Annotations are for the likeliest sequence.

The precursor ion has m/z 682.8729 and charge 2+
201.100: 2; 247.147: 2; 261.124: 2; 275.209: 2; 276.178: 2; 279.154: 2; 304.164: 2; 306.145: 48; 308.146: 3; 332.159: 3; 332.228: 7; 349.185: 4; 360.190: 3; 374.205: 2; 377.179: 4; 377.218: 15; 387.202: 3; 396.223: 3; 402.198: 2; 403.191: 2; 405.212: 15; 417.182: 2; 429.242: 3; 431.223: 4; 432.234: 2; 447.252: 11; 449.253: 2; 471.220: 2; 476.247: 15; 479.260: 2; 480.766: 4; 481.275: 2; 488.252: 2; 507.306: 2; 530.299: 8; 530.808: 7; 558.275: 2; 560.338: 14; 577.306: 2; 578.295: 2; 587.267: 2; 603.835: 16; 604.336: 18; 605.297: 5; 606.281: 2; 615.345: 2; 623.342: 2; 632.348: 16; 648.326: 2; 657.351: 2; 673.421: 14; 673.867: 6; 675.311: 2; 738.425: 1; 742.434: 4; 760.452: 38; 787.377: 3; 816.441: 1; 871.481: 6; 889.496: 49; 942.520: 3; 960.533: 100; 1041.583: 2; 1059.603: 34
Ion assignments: 275.21 -> y2 +KK | 332.23 -> y3 +G | 447.25 -> y4 +D | 560.34 -> y5 +L | 673.42 -> y6 +L | 760.45 -> y7 +S | 889.50 -> y8 +E | 960.53 -> y9 +A | 480.77 -> y9 2+ | 1059.60 -> y10 +V | 530.30 -> y10 2+ | 603.84 -> y11 2+ +F | 632.35 -> y12 2+ +G | 306.15 -> b3 +TGF | 405.21 -> b4 +V | 476.25 -> b5 +A | 605.30 -> b6 +E | 429.24 -> y4-H2O | 742.43 -> y7-H2O | 871.48 -> y8-H2O | 942.52 -> y9-H2O | 1041.58 -> y10-H2O | 623.34 -> y12-H2O 2+ | 387.20 -> b4-H2O | 377.22 -> a4 | 673.87 -> precursor-H2O 2+ | 304.16 -> int(GFV) | 604.34 -> y11 2+ isotope
Ranking:
* TGFVAESLLDGKK, 0.70
* TGFVAESLIDGKK, 0.30
Neutral mass: 1363.731 Da

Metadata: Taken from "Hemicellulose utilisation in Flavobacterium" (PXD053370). The sample comes from Flavobacterium sp. F52. Experimental condition: strain: DSM2064 (UW101); material: whole cells; medium: minimal A medium with glucose. Proteolytic enzyme: trypsin. Data acquired on Orbitrap Fusion.